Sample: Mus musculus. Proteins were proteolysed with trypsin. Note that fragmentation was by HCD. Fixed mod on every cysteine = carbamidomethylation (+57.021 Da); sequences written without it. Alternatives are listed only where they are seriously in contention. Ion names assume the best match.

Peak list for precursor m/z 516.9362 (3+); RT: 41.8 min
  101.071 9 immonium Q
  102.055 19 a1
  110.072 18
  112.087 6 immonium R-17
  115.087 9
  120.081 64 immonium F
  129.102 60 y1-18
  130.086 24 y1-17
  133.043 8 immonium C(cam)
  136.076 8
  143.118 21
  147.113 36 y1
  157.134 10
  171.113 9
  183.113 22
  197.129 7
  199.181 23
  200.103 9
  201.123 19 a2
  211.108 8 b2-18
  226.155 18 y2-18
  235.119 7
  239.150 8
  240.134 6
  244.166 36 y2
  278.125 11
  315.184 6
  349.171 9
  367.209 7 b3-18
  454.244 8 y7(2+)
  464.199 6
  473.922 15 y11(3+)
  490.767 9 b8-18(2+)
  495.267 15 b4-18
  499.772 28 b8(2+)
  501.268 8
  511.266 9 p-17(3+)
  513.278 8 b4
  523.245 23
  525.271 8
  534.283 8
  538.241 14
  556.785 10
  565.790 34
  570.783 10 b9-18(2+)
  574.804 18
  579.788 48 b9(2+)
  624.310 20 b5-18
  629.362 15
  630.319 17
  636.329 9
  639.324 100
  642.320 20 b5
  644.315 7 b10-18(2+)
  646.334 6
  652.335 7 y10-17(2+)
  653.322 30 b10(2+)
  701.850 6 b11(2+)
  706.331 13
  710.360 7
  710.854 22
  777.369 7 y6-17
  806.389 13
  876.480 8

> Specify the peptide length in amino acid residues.
The peptide is 12 residues long.

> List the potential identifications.
1) EVRQELSRCFPK: near certain, 99%